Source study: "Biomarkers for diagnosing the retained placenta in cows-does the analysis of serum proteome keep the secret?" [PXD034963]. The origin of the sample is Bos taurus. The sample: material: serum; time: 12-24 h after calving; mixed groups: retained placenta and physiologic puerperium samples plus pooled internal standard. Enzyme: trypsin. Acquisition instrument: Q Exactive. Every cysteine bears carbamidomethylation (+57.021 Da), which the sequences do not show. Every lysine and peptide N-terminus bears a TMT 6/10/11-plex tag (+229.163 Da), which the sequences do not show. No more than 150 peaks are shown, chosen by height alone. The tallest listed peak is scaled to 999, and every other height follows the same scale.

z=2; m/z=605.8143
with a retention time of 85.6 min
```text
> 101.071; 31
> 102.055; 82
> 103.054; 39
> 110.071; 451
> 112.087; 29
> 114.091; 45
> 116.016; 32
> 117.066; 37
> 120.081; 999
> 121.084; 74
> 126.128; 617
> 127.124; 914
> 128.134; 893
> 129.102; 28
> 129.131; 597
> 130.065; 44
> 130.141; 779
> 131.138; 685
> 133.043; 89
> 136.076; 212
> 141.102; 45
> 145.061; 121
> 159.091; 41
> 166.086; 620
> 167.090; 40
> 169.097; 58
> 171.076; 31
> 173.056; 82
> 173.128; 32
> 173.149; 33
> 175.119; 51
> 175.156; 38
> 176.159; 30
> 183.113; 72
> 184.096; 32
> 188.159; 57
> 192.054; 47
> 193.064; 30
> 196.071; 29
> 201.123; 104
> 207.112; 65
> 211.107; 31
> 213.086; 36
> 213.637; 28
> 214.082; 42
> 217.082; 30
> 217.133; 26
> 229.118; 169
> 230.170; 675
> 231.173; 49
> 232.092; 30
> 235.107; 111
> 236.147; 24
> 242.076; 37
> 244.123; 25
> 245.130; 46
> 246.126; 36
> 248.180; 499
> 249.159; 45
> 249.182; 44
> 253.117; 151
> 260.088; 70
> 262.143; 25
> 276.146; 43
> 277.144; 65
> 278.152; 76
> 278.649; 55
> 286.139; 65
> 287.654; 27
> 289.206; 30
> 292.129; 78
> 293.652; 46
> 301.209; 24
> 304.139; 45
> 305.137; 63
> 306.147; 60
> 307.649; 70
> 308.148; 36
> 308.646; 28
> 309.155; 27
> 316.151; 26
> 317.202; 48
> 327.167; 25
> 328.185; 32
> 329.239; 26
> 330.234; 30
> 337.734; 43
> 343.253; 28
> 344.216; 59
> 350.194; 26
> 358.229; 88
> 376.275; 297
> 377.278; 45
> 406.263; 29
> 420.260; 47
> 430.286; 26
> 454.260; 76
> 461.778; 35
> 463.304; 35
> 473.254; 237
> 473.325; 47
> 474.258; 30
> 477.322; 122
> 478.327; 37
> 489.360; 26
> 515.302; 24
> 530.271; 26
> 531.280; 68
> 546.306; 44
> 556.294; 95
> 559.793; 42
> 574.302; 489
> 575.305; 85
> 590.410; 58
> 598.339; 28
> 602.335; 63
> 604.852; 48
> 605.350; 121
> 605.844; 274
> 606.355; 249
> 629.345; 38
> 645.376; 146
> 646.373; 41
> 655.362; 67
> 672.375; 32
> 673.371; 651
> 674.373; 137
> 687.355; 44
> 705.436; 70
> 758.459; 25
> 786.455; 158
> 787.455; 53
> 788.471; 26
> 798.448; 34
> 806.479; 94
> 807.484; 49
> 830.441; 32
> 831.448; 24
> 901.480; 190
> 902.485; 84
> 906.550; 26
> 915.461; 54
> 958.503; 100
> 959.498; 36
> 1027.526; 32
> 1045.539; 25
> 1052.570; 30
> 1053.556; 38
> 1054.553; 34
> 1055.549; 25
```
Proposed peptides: {"QDTVIDGSF": "low", "QDTVLDGSF": "low"}
Leucine and isoleucine cannot be told apart here.
Marked peaks (top candidate):
- 101.07: Imm-Q
- 117.07: internal GS-CO
- 120.08: Imm-F
- 121.08: Imm-F M+1
- 126.13: reporter ion
- 127.12: reporter ion
- 128.13: reporter ion
- 129.13: reporter ion
- 130.14: reporter ion
- 131.14: reporter ion
- 145.06: internal GS
- 166.09: y1+
- 167.09: y1+ M+1
- 173.06: internal DG
- 173.13: internal TV-CO
- 183.11: internal TV-H2O
- 201.12: internal TV
- 217.08: internal DT
- 229.12: internal ID
- 230.17: intact tag
- 231.17: intact tag M+1
- 235.11: y2-H2O+
- 242.08: internal DGS-H2O
- 253.12: y2+
- 260.09: internal DGS
- 286.14: internal IDG
- 292.13: y3-H2O+
- 316.15: internal DTV
- 328.19: internal VID
- 330.23: a1+
- 358.23: b1+
- 473.25: b2+
- 474.26: b2+ M+1
- 546.31: a3+
- 556.29: b3-H2O+
- 574.30: b3+
- 575.31: b3+ M+1
- 645.38: a4+
- 646.37: a4+ M+1
- 655.36: b4-H2O+
- 673.37: b4+
- 674.37: b4+ M+1
- 758.46: a5+
- 786.46: b5+
- 787.46: b5+ M+1
- 901.48: b6+
- 902.49: b6+ M+1
- 958.50: b7+
- 959.50: b7+ M+1
- 1027.53: b8-H2O+
- 1045.54: b8+